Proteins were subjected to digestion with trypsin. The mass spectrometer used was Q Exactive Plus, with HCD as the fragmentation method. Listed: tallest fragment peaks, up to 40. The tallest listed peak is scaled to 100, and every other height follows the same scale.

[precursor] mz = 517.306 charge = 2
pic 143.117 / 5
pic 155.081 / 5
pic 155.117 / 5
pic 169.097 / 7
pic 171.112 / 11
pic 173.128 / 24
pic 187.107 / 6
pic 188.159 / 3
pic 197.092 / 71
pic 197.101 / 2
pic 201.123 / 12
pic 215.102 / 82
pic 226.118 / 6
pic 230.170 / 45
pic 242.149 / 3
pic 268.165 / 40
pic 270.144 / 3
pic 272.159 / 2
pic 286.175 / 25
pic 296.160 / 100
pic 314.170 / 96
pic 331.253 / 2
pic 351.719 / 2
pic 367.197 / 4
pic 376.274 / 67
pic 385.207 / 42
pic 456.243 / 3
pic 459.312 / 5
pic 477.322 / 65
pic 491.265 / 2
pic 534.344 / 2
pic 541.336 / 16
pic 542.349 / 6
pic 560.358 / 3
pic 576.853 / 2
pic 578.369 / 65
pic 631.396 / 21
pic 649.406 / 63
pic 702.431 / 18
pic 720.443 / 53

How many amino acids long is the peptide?
A total of 8 residues.

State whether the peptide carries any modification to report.
Yes. What should be reported: acetylation on the N-terminus and a TMT 6/10/11-plex tag on K8.

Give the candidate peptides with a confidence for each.
#1 [Acetyl]-ATVAATTK[TMT6plex] (0.99)

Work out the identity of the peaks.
{"y1": 376.27, "y2": 477.32, "y3": 578.37, "y4": 649.41, "y5": 720.44, "b2": 215.10, "b3": 314.17, "b4": 385.21, "b5": 456.24, "y2-18": 459.31, "y3-18": 560.36, "y4-18": 631.40, "y5-18": 702.43, "y5-18(2+)": 351.72, "b2-18": 197.09, "b3-18": 296.16, "b4-18": 367.20, "a2": 187.11, "a3": 286.18, "internal VA-28": 143.12, "internal VA": 171.11, "internal TV-28": 173.13, "internal TV": 201.12, "internal VAA": 242.15, "internal TVA": 272.16, "whole tag": 230.17}

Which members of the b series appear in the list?
b2, b3, b4 and b5.